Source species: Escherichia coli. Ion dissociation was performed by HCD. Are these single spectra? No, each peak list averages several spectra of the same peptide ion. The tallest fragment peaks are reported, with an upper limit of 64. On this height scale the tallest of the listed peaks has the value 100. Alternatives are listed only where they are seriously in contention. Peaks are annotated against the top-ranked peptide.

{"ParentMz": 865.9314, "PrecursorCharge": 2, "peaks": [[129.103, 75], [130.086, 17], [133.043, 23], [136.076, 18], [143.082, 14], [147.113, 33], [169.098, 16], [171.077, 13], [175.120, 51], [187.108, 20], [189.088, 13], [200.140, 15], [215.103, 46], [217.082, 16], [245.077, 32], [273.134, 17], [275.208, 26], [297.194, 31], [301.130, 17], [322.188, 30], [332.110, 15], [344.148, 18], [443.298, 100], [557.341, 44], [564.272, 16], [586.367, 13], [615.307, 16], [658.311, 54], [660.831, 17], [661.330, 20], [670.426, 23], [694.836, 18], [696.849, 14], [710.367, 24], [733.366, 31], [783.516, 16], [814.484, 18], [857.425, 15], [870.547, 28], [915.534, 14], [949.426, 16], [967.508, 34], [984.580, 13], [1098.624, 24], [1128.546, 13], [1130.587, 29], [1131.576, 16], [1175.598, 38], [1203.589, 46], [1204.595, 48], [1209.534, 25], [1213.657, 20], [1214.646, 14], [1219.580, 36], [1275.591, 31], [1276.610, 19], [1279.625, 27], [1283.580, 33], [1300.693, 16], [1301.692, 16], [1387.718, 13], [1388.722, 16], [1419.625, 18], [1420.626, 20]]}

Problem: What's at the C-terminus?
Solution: Lysine [K].

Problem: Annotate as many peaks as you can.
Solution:
y1-H2O: 129.103
y1-NH3: 130.086
y1: 147.113
a2: 187.108
b2: 215.103
y2: 275.208
internal PAK: 297.194
internal DES: 332.110
b3: 344.148
y4: 443.298
y5: 557.341
y6: 670.426
y7: 783.516
precursor-NH3²⁺: 857.425
y8: 870.547
y9: 984.580
y10: 1098.624
y11: 1213.657
y11+i: 1214.646
y12: 1300.693
y12+i: 1301.692
y13: 1387.718
y13+i: 1388.722

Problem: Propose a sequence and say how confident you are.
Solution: VDESSDNNSLLNPAKK
Reliability: 99%

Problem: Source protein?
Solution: Kdo(2)-lipid A phosphoethanolamine 7''-transferase (eptB, P37661), residues 221 to 236.

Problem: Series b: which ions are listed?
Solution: b2 and b3.

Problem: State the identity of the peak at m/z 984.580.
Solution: m/z 984.580 is labelled y9, which refers to the last 9 residues (NSLLNPAKK), charge 1+.

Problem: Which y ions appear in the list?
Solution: y1, y2, y4, y5, y6, y7, y8, y9, y10, y11, y12 and y13.